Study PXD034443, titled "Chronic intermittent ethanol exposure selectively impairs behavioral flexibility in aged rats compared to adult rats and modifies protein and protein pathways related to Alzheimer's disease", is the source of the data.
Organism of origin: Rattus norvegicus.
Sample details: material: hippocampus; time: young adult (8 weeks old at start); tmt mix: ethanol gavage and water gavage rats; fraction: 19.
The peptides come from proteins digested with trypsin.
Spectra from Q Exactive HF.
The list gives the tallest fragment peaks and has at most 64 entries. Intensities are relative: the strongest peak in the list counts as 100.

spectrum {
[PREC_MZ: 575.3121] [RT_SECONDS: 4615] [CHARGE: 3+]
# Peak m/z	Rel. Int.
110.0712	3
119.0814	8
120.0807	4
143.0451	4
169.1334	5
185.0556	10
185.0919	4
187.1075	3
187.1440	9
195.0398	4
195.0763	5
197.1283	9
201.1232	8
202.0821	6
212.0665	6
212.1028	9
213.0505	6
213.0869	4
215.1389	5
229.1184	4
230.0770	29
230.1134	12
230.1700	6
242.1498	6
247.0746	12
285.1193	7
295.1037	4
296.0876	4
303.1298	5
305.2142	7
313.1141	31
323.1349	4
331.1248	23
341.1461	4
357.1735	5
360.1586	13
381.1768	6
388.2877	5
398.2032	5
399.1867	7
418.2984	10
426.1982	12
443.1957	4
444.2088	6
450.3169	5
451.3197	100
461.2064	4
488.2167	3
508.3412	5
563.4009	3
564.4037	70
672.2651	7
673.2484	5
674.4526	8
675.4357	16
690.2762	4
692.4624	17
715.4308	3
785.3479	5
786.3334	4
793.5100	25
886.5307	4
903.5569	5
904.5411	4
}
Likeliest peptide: DNTIMDLQTQLK(tmtpro)
Estimated confidence: 99%
Lower-ranked matches: none
Modified residues: a TMTpro tag on K12; Formula: C67[13C]7H127N17[15N]2O25S; Theoretical neutral mass: 1722.9147 Da; Error: -0.1 ppm; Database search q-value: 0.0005; Protein match: ELKS/Rab6-interacting/CAST family member 1 (Erc1, Q811U3); Protein positions: 148-159; Species: Rattus norvegicus; Precursor neutral mass: 1722.914 Da; Stretches of unproven order: D1-N2, M5-D6, L7-Q8
Explained peaks: 187.1440 -> int(TI-CO) | 197.1283 -> int(TI-H2O) | 201.1232 -> int(DL-CO) | 202.0821 -> a2 | 212.0665 -> b2-H2O | 212.1028 -> int(QT-H2O) | 213.0505 -> b2-NH3 | 215.1389 -> int(TI) | 229.1184 -> int(DL) | 230.0770 -> b2 | 230.1134 -> int(QT) | 242.1498 -> int(LQ) | 247.0746 -> int(MD) | 303.1298 -> a3 | 305.2142 -> cleaved tag | 313.1141 -> b3-H2O | 331.1248 -> b3 | 360.1586 -> int(IMD) | 426.1982 -> b4-H2O | 444.2088 -> b4 | 451.3197 -> y1 | 461.2064 -> int(TIMD) | 488.2167 -> int(MDLQ) | 564.4037 -> y2 | 672.2651 -> b6-H2O | 673.2484 -> b6-NH3 | 674.4526 -> y3-H2O | 675.4357 -> y3-NH3 | 690.2762 -> b6 | 692.4624 -> y3 | 785.3479 -> b7-H2O | 786.3334 -> b7-NH3 | 793.5100 -> y4 | 903.5569 -> y5-H2O | 904.5411 -> y5-NH3